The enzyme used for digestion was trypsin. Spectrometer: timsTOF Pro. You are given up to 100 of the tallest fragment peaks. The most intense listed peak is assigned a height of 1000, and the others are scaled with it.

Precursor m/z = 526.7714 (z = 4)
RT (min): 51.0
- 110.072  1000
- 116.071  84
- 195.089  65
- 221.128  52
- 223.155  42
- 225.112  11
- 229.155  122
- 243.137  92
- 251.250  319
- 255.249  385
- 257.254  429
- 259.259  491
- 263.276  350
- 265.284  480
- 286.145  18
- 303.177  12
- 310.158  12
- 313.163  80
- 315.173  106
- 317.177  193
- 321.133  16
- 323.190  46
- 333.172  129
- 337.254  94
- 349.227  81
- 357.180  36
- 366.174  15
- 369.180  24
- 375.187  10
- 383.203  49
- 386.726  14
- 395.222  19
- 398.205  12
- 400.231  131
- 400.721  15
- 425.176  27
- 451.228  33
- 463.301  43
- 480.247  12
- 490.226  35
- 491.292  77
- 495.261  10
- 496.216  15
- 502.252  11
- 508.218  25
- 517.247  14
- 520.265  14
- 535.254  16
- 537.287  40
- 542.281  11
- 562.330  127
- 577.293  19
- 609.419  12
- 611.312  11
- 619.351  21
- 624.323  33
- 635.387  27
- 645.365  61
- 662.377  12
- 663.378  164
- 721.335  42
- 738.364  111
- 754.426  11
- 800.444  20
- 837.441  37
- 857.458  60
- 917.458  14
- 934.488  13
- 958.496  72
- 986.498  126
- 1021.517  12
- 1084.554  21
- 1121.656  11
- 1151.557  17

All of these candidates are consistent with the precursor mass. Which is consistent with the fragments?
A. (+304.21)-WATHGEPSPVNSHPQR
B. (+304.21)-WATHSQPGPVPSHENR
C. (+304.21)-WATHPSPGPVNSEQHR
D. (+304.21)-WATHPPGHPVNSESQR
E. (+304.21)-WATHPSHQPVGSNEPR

A, (+304.21)-WATHGEPSPVNSHPQR.

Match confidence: confident
Peak identities:
y2: 303.177
y3: 400.231
y4: 537.287
y5: 624.323
y6: 738.364
y7: 837.441
y8: 934.488
y9: 1021.517
b1: 491.292
b2: 562.330
b3: 663.378
b4: 800.444
b4^2: 400.721
b5: 857.458
b6: 986.498
b7^2: 542.281
y3-NH3: 383.203
y4-NH3: 520.265
y6-NH3: 721.335
y8-NH3: 917.458
y9-H2O^2: 502.252
b3-H2O: 645.365
a1: 463.301
a3: 635.387
internal-SPVN: 398.205
internal-THGE: 425.176
immonium H: 110.072